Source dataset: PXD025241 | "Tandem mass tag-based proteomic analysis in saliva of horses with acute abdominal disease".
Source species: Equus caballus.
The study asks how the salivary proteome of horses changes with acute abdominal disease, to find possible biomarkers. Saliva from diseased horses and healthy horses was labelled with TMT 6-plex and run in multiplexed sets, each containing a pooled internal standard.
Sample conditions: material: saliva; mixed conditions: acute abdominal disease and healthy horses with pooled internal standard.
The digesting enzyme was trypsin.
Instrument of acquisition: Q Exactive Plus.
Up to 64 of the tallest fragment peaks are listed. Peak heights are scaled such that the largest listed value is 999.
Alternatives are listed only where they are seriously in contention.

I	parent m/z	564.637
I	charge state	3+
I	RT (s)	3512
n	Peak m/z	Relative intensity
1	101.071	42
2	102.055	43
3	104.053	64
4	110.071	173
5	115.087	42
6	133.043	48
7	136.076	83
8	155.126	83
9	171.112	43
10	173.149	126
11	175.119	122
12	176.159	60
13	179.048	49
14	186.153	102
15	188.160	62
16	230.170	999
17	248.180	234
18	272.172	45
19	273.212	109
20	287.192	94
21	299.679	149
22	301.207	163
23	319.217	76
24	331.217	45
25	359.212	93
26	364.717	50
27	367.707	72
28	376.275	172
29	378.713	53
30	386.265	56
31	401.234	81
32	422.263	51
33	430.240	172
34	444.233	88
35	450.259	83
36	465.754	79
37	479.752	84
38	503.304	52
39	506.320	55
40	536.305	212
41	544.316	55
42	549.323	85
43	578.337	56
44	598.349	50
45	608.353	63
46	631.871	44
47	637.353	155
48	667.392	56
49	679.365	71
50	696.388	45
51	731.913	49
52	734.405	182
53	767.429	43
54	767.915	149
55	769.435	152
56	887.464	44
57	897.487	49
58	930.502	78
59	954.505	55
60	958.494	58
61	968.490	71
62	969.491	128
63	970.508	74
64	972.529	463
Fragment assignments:
104.053: imm(M)
133.043: imm(C(cam))
230.170: cleaved tag
299.679: b3^2
367.707: y4^2
376.275: y1
378.713: b5^2
444.233: b6^2
479.752: b7^2
536.305: y2
598.349: b3
637.353: y3
734.405: y4
887.464: b6
930.502: a7
958.494: b7
Proposed sequence: (tmt)-RPDGTMAPTC(cam)K(tmt) [0.99]
Calculated mass: 1690.8900 Da; Intensity explained: 37%; Cleavages seen: 7 of 10; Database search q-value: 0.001; Measured neutral mass: 1690.889 Da